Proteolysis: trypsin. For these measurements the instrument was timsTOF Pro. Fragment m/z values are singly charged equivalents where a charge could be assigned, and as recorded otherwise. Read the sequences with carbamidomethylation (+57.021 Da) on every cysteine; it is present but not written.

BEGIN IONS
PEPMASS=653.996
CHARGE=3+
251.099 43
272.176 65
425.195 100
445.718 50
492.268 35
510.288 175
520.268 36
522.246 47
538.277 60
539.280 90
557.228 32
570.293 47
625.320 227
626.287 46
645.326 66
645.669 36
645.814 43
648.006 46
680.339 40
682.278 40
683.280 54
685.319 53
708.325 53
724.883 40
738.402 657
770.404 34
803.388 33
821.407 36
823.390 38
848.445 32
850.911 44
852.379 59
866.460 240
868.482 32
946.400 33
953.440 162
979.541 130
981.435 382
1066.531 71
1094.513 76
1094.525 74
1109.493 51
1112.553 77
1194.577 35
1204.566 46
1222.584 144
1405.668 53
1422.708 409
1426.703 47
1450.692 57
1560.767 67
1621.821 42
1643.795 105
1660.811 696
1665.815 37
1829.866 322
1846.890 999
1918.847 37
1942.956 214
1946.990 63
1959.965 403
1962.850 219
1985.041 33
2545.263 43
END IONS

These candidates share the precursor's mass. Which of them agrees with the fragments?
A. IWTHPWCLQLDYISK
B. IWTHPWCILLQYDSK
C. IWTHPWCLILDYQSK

Answer: A
Matched b and y ions: 15 for A, 11 for B and 10 for C.

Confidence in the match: 99%
Peak identities:
- y14, 1846.890
- y13, 1660.811
- y6, 738.402
- y11, 1422.708
- parent, 1959.965
- b7, 981.435
- y14-NH3, 1829.866
- y7, 866.460
- y5, 625.320
- y4, 510.288
- a7, 953.440
- b9, 1222.584
- y8, 979.541
- y13-NH3, 1643.795
- internal-WTH, 425.195
- b8, 1094.525
- a8, 1066.531
- a2, 272.176
- b4, 538.277
- b11, 1450.692
- y11-NH3, 1405.668
- internal-WTHP, 522.246
- y9^2, 570.293
- b9-H2O, 1204.566
- b4-H2O, 520.268
- b6, 821.407
- b6-H2O, 803.388
- y7-H2O, 848.445